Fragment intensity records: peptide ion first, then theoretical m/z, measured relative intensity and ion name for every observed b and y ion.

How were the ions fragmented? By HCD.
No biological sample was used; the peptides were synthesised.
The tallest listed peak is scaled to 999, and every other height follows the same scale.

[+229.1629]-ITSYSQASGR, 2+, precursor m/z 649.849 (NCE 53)
175.119 / 999 [y1]
232.140 / 172 [y2]
319.172 / 121 [y3]
343.254 / 565 [b1]
390.210 / 172 [y4]
444.302 / 434 [b2]
518.268 / 71 [y5]
531.334 / 767 [b3]
605.300 / 111 [y6]
694.397 / 222 [b4]
781.429 / 111 [b5]

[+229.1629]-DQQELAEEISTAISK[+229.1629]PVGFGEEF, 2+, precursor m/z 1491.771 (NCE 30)
345.197 / 340 [b1]
473.256 / 130 [b2]
601.314 / 150 [b3]
685.283 / 50 [y6]
730.357 / 310 [b4]
843.441 / 330 [b5]
881.404 / 799 [y8]
914.478 / 320 [b6]
1043.521 / 320 [b7]
1051.573 / 999 [b15^2]
1100.099 / 80 [b16^2]
1149.633 / 859 [b17^2]
1172.563 / 380 [b8]
1178.144 / 190 [b18^2]
1238.662 / 170 [y9]
1251.678 / 420 [b19^2]
1280.189 / 80 [b20^2]
1285.647 / 350 [b9]
1325.694 / 450 [y10]
1344.710 / 260 [b21^2]
1372.679 / 120 [b10]
1409.232 / 370 [b22^2]
1438.778 / 160 [y11]
1473.727 / 130 [b11]
1509.815 / 140 [y12]
1544.764 / 120 [b12]
1610.863 / 70 [y13]
1657.848 / 170 [b13]
1697.895 / 180 [y14]
1810.979 / 70 [y15]
1940.021 / 50 [y16]

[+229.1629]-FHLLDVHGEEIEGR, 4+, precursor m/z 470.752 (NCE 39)
175.119 / 130 [y1]
232.140 / 450 [y2]
237.637 / 10 [y4^2]
257.652 / 270 [b2^2]
314.194 / 150 [b3^2]
361.183 / 300 [y3]
364.545 / 100 [b7^3]
370.736 / 70 [b4^2]
377.239 / 669 [b1]
383.552 / 40 [b8^3]
426.566 / 60 [b9^3]
428.250 / 859 [b5^2]
463.720 / 410 [y8^2]
469.580 / 10 [b10^3]
474.267 / 280 [y4]
477.784 / 70 [b6^2]
513.254 / 40 [y9^2]
514.298 / 999 [b2]
546.314 / 20 [b7^2]
570.768 / 30 [y10^2]
574.824 / 60 [b8^2]
603.310 / 240 [y5]
627.382 / 110 [b3]
639.346 / 30 [b9^2]
703.867 / 30 [b10^2]
732.352 / 110 [y6]
740.466 / 20 [b4]
789.374 / 639 [y7]
855.493 / 210 [b5]
926.433 / 130 [y8]
954.561 / 60 [b6]
1025.501 / 20 [y9]
1140.528 / 20 [y10]

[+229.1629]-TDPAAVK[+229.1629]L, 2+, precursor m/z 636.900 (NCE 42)
331.218 / 140 [b1]
446.245 / 999 [b2]
489.360 / 250 [y2]
543.298 / 20 [b3]
571.353 / 40 [b7^2]
588.428 / 120 [y3]
614.335 / 100 [b4]
659.465 / 110 [y4]
685.372 / 210 [b5]
730.502 / 40 [y5]
784.440 / 100 [b6]
827.555 / 470 [y6]
942.582 / 40 [y7]

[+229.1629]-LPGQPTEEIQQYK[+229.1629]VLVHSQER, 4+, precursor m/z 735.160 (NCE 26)
343.254 / 143 [b1]
625.387 / 999 [b4]
656.311 / 143 [y5]
744.430 / 285 [y10^2]
755.379 / 285 [y6]
771.752 / 428 [y17^3]
808.460 / 285 [y11^2]
872.489 / 571 [y12^2]
929.031 / 285 [y13^2]
993.552 / 143 [y14^2]
1058.073 / 143 [y15^2]
1081.573 / 143 [b8]
1157.124 / 143 [y17^2]

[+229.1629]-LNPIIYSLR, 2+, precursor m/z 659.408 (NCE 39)
175.119 / 899 [y1]
288.203 / 100 [y2]
326.195 / 20 [y5^2]
343.254 / 749 [b1]
375.235 / 100 [y3]
431.263 / 20 [y7^2]
457.297 / 999 [b2]
488.285 / 10 [y8^2]
538.298 / 120 [y4]
554.350 / 110 [b3]
651.382 / 190 [y5]
667.434 / 490 [b4]
764.466 / 40 [y6]
780.518 / 360 [b5]
861.519 / 430 [y7]
943.581 / 100 [b6]
975.562 / 380 [y8]
1030.613 / 90 [b7]
1143.698 / 50 [b8]

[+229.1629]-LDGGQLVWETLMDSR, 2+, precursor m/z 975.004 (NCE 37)
175.119 / 180 [y1]
262.151 / 999 [y2]
343.254 / 390 [b1]
377.178 / 50 [y3]
458.281 / 759 [b2]
508.218 / 40 [y4]
515.303 / 50 [b3]
572.324 / 50 [b4]
621.302 / 40 [y5]
700.383 / 220 [b5]
722.350 / 160 [y6]
813.467 / 300 [b6]
851.393 / 50 [y7]
912.535 / 360 [b7]
1037.472 / 120 [y8]
1098.615 / 80 [b8]
1136.541 / 120 [y9]
1227.657 / 80 [b9]
1249.625 / 70 [y10]
1328.705 / 40 [b10]
1434.705 / 40 [y12]
1491.726 / 350 [y13]
1606.753 / 150 [y14]
1687.856 / 50 [b13]
1774.888 / 30 [b14]

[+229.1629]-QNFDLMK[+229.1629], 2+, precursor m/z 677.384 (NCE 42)
358.229 / 569 [b1]
376.276 / 659 [y1]
472.272 / 390 [b2]
507.316 / 330 [y2]
619.340 / 140 [b3]
620.400 / 509 [y3]
734.367 / 999 [b4]
847.451 / 230 [b5]
882.496 / 70 [y5]
996.539 / 170 [y6]

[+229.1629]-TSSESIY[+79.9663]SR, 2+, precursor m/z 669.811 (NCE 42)
175.119 / 929 [y1]
262.151 / 200 [y2]
331.218 / 270 [b1]
418.250 / 240 [b2]
505.181 / 130 [y3]
505.282 / 150 [b3]
618.265 / 120 [y4]
634.325 / 549 [b4]
705.297 / 410 [y5]
721.357 / 999 [b5]
834.441 / 280 [b6]
921.371 / 80 [y7]
1008.403 / 240 [y8]

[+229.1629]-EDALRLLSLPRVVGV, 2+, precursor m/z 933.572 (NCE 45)
175.108 / 150 [y2]
359.213 / 370 [b1]
474.240 / 999 [b2]
520.819 / 60 [b7^2]
545.277 / 500 [b3]
564.335 / 180 [b8^2]
620.877 / 120 [b9^2]
626.398 / 260 [y6]
658.361 / 280 [b4]
696.956 / 180 [y13^2]
747.454 / 100 [b11^2]
814.462 / 150 [b5]
826.515 / 110 [y8]
875.033 / 70 [b14^2]
939.599 / 150 [y9]
1040.630 / 60 [b7]
1052.683 / 180 [y10]
1240.746 / 100 [b9]

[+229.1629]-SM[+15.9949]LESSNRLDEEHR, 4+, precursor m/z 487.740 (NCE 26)
175.119 / 40 [y1]
312.178 / 50 [y2]
317.202 / 50 [b1]
414.866 / 40 [y10^3]
441.220 / 20 [y3]
464.238 / 430 [b2]
534.763 / 40 [y8^2]
570.263 / 40 [y4]
577.322 / 280 [b3]
621.795 / 999 [y10^2]
685.290 / 10 [y5]
686.316 / 260 [y11^2]
706.364 / 30 [b4]
742.858 / 30 [y12^2]
754.367 / 10 [b11^2]